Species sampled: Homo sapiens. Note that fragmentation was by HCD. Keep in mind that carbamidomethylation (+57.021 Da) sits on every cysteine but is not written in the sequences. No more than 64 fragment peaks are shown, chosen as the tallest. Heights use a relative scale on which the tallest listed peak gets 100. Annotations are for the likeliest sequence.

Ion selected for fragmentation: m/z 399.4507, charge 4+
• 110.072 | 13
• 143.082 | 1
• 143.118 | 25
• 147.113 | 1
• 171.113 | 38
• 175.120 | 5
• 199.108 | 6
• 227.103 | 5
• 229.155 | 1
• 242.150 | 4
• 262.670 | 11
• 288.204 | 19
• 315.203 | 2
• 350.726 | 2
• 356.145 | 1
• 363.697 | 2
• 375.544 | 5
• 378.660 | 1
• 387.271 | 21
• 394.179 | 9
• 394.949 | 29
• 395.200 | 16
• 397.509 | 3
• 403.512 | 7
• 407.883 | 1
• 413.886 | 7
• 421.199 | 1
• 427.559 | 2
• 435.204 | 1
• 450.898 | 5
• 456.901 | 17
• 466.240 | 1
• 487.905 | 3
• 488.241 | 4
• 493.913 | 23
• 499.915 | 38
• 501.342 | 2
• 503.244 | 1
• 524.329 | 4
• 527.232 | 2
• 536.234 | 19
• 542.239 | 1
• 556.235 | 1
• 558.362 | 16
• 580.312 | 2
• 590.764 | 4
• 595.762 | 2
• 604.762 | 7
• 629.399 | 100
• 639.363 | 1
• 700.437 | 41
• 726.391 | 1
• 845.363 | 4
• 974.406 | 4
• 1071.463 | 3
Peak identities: 110.07 (Imm-H), 175.12 (y1), 199.11 (a2), 227.10 (b2), 262.67 (y4^2), 288.20 (y2), 356.15 (b3), 363.70 (y6^2), 375.54 (y9^3), 378.66 (b6^2), 387.27 (y3), 394.95 (precursor-H2O^4), 395.20 (precursor-H2O^4 iso1), 403.51 (b10^3), 413.89 (y10^3), 435.20 (b7^2), 456.90 (y11^3), 499.92 (y12^3), 524.33 (y4), 527.23 (b9-H2O^2), 536.23 (b9^2), 595.76 (b10-H2O^2), 604.76 (b10^2), 639.36 (y5), 726.39 (y6), 1071.46 (b9)
Top hit: PEQ(+0.98)DREISDHVLR
Confidence: 99%
Elemental formula: C66H107N21O25
Precursor error: -0.6 ppm
Explained intensity: 44%
Bond coverage: 11 of 12
Protein: DNA replication licensing factor MCM3 (MCM3, P25205)
Protein positions: 491-503
Order taken from the database: R5-E6